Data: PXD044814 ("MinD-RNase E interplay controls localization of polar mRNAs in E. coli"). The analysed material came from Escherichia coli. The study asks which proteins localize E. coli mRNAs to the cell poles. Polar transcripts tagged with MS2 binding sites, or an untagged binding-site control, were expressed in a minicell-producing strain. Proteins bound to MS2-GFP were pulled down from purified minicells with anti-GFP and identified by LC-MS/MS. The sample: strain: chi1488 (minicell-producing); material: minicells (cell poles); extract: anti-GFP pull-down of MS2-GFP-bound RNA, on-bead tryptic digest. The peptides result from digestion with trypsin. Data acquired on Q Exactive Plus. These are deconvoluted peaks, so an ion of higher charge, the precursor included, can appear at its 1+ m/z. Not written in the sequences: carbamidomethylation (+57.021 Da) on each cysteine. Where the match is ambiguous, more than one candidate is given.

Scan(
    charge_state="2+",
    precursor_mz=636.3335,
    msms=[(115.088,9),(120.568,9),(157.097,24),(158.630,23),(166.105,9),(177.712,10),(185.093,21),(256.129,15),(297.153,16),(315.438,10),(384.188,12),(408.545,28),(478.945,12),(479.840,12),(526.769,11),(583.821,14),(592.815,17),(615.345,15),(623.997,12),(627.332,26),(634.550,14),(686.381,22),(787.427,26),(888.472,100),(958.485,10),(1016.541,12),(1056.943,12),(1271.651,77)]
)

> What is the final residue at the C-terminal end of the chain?
The residue is lysine (K).

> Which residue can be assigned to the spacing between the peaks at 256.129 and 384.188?
Delta = 128.059; match: glutamine (Q) (residue mass 128.059).

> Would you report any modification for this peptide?
No, nothing to report.

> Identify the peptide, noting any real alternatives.
SPAQTTATPAAGAK (99%)

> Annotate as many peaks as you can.
- a2, 157.10
- b2, 185.09
- b3, 256.13
- PAQ internal, 297.15
- b4, 384.19
- y13-H2O²⁺, 583.82
- y13²⁺, 592.82
- y7, 615.35
- precursor-H2O²⁺, 627.33
- y8, 686.38
- y9, 787.43
- y10, 888.47
- y11, 1016.54
- precursor, 1271.65

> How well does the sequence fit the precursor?
With a calculated m/z of 636.3331, the error comes to +0.6 ppm.

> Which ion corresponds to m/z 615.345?
m/z 615.345 is y7: the last 7 residues (TPAAGAK), charge 1+.